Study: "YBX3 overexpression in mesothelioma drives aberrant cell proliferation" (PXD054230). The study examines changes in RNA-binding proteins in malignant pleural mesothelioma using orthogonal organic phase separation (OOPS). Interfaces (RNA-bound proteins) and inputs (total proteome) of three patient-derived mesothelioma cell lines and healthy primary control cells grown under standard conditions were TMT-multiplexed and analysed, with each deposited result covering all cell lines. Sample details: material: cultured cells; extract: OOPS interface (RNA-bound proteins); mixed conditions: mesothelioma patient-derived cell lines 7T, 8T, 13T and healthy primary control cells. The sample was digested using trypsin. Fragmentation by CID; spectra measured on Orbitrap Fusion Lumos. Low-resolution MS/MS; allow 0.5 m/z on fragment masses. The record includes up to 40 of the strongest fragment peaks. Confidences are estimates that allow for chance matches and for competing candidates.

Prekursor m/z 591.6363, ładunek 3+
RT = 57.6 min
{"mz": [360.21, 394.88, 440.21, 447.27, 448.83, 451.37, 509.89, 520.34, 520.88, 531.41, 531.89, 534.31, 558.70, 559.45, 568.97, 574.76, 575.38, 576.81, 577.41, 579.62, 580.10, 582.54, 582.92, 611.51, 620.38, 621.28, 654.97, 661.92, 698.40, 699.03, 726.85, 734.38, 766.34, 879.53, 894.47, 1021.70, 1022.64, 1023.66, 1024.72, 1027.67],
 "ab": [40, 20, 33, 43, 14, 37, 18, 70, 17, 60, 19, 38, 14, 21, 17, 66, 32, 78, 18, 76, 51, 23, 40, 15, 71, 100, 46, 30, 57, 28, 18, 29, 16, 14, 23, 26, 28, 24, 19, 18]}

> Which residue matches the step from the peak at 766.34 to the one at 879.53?
The separation is 113.19, consistent with leucine or isoleucine (L/I) at residue mass 113.08.

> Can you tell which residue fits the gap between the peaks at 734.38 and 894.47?
Observed difference: 160.09. Matching residue: cysteine (C) with carbamidomethylation. Residue mass: 160.03.

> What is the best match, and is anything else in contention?
[TMTpro]-TVTC[Carbamidomethyl]LC[Carbamidomethyl]LSSSGQR
Probability: 99%

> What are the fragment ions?
y3 at 360.21, y4 at 447.27, b6²⁺ at 520.34, y5 at 534.31, b7²⁺ at 576.81, b8-H2O²⁺ at 611.51, b8²⁺ at 620.38, y6 at 621.28, b9-H2O²⁺ at 654.97, b10-H2O²⁺ at 698.40, b11-H2O²⁺ at 726.85, y7 at 734.38, b4 at 766.34, b5 at 879.53, y8 at 894.47

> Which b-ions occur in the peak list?
b4, b5, b6, b7 and b8.

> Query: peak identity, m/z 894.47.
m/z 894.47 is y8: the last 8 residues (CLSSSGQR), charge 1+.

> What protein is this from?
U3 small nucleolar RNA-associated protein 15 homolog (UTP15, Q8TED0), residues 250 to 262.